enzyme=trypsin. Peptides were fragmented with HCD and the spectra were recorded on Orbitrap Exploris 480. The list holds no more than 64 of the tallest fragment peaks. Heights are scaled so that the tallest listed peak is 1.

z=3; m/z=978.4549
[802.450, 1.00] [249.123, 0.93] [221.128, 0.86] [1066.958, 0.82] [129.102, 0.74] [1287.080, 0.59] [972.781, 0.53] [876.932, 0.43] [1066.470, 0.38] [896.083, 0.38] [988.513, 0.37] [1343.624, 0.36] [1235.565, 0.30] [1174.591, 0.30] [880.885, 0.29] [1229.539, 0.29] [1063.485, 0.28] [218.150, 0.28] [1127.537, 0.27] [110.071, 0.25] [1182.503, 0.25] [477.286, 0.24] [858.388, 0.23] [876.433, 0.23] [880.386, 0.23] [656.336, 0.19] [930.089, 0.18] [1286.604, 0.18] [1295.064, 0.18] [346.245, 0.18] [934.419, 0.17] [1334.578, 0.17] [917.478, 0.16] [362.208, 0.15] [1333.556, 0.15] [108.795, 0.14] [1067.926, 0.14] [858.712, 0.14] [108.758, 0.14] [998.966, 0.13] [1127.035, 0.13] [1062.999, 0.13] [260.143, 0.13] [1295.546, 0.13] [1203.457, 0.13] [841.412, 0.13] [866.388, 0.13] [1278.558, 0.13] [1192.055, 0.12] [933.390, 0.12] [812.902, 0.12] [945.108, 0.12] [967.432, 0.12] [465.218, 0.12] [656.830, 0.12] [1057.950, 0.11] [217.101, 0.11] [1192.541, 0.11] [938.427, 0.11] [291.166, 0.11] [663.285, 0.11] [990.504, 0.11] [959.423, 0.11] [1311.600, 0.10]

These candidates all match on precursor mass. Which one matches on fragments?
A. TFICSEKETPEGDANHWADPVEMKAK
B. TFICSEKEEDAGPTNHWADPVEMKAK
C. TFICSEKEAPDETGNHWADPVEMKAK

(B)

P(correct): 0.99
Fragment matches: 110.071 (Imm-H), 129.102 (y1-H2O), 217.101 (internal-IC), 218.150 (y2), 221.128 (a2), 249.123 (b2), 260.143 (internal-MK), 346.245 (y3), 362.208 (b3), 465.218 (b4), 477.286 (y4), 656.336 (y11^2), 663.285 (b6-H2O), 802.450 (y7), 876.433 (y16^2), 876.932 (y16^2 13C), 880.386 (b16^2), 880.885 (b16^2 13C), 917.478 (y8), 938.427 (b8), 972.781 (precursor-NH3^3), 988.513 (y9), 1057.950 (b19-NH3^2), 1062.999 (y19^2), 1066.470 (b19^2), 1127.035 (y20^2), 1127.537 (y20^2 13C), 1174.591 (y10), 1182.503 (b10)